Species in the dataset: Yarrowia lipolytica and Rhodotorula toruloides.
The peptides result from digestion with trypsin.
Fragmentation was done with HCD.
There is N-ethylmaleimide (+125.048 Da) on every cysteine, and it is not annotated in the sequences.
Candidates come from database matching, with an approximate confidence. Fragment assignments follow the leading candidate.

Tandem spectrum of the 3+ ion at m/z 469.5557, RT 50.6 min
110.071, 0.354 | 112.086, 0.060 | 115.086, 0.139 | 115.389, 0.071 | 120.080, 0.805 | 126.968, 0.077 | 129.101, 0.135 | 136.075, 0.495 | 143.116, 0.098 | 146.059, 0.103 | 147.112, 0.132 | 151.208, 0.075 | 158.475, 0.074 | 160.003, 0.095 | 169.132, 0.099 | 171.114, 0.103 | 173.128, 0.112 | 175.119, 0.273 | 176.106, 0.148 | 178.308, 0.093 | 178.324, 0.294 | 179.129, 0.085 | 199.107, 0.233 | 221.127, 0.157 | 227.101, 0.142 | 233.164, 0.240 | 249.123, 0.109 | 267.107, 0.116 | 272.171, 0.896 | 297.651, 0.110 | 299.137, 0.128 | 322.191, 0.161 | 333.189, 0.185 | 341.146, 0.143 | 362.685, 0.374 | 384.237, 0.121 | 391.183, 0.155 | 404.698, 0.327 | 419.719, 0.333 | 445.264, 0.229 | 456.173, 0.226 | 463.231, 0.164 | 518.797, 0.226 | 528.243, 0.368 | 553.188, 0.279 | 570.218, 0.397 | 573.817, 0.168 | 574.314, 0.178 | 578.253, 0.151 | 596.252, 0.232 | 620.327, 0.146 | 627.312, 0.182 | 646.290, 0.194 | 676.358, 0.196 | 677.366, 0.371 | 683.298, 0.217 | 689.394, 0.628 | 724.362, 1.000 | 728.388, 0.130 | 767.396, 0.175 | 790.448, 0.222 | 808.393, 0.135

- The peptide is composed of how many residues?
  Peptide length = 12 residues.

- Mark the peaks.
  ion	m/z
y(1) +K	147.112
y(3) +ED	391.183
y(4) +H	528.243
y(5) +V	627.312
y(6) +P	724.362
y(6)++	362.685
b(2) +PE	227.101
b(3) +N	341.146
b(4) +D	456.173
b(5) +N	570.218
b(6) +L	683.298
y(1)-H2O	129.101
y(11)-H2O++	646.290
b(5)-NH3	553.188
a(2)	199.107
internal-PVHE	463.231
internal-PVHED	578.253
imm(H)	110.071

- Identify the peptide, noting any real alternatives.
  PENDNLPVHEDK (confident, 99%)